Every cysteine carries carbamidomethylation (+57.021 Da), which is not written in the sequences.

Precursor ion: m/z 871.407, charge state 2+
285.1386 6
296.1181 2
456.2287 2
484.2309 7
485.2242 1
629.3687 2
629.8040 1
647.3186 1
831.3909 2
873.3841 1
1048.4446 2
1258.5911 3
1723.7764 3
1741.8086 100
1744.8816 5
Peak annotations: 647.3186 [y6] | 831.3909 [y8 +PS] | 1048.4446 [y10 +GC] | 1258.5911 [y12 +PI] | 629.8040 [y12^2] | 285.1386 [b2 +FH] | 484.2309 [b4 +AQ] | 1741.8086 [prec]
Likeliest peptide: FHAQPIGCPSCGPSVK [highly likely, 90%]
Elemental formula: C75H116N22O22S2
Theoretical neutral mass: 1740.8076 Da
Intensity explained: 89%
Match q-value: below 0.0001
Protein match: Carbamoyltransferase (Amuc_1399, B2UKV0)
Location: 181-196
Species: Akkermansia muciniphila
Neutral mass: 1740.799 Da

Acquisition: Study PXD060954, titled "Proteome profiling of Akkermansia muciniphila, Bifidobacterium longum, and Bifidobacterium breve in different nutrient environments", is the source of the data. Sample species: Akkermansia muciniphila ATCC BAA-835. Cell pellets lysed in 8 M urea, reduced, FASP alkylation and trypsin digestion, C18 ZipTip desalting; nanoElute C18 (25 cm Aurora) separation on a timsTOF Pro in positive DDA-PASEF mode; spectral counting (NSAF) quantification. Protease: trypsin. Instrument: timsTOF Pro.